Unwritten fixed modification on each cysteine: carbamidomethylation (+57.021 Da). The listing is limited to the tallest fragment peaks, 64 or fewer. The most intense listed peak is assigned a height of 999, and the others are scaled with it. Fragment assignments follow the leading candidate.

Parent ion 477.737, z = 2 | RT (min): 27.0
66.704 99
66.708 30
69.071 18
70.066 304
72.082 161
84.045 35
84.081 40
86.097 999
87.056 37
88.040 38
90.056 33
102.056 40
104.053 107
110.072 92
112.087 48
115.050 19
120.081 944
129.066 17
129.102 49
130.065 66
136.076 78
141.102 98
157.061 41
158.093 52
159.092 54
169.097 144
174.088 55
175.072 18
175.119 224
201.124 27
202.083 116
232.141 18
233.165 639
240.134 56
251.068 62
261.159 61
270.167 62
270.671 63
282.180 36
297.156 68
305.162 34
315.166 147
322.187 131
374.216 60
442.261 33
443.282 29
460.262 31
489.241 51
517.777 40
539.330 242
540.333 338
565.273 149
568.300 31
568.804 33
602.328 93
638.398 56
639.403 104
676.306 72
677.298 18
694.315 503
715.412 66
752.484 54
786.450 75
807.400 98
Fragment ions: 175.12 is y1 +R, 322.19 is y2 +F, 565.27 is y4 +NE, 694.32 is y5 +E, 807.40 is y6 +I, 261.16 is b2 +FI, 158.09 is y1-NH3, 305.16 is y2-NH3, 676.31 is y5-H2O, 233.17 is a2, 84.05 is imm E-H2O, 86.10 is imm L/I, 87.06 is imm N, 102.06 is imm E, 112.09 is imm R-NH3, 120.08 is imm F
Best hit: FIENEFR
Certainty: secure, 98%
Mods: none
Formula: C44H63N11O13
Calculated mass: 953.4607 Da
Share of listed intensity explained: 53%
Bonds covered: 5 of 6
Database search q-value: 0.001
Source protein: Undecaprenyl-diphosphatase (uppP, Q1CY86)
Residues whose order the peaks leave open: N4-E5

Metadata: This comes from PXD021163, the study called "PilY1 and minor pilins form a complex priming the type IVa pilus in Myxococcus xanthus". The sample is from Myxococcus xanthus DK 1622. The sample: strain: DK1622 derivative. The protease used was trypsin. Acquisition was done on Q Exactive.